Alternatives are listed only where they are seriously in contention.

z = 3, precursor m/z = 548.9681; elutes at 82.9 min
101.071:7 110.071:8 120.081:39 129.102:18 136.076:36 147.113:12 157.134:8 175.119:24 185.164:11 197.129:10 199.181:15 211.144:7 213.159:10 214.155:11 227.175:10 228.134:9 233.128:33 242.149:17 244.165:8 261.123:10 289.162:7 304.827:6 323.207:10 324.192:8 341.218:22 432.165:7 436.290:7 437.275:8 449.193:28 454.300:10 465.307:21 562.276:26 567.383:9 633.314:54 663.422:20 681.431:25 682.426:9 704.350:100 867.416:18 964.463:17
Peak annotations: y1 +R 175.119, y2 +N 289.162, y3 +C[+57.0215] 449.193, y4 +L 562.276, y5 +A 633.314, y6 +A 704.350, y7 +Y 867.416, y8 +P 964.463, b2 +QL 242.149, b3 +V 341.218, b4 +L 454.300, b5 +L 567.383, b6 +N 681.431, y3-NH3 432.165, b3-H2O 323.207, b3-NH3 324.192, b4-H2O 436.290, b4-NH3 437.275, b6-H2O 663.422, a1 101.071, a2 214.155, internal-LV-CO 185.164, internal-LL-CO 199.181, internal-LV 213.159, internal-LL 227.175, internal-LN 228.134, internal-PY-CO 233.128, internal-PY 261.123, imm Y 136.076
Best match: QLVLLNPYAALC[+57.0215]NR, probability 99%
Molecular formula: C73H121N21O20S | Error: +0.4 ppm | Share of listed intensity explained: 80% | Protein match: Tetratricopeptide repeat protein 36 (TTC36, A6NLP5) | Taxon: Homo sapiens | Precursor neutral mass: 1643.882 Da | Order taken from the database: Q1-L2

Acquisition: The sample originates from Homo sapiens. Experimental condition: material: liver tissue; method: LC-MS/MS, Q Exactive HF. The peptides come from proteins digested with trypsin. Fragmentation | HCD.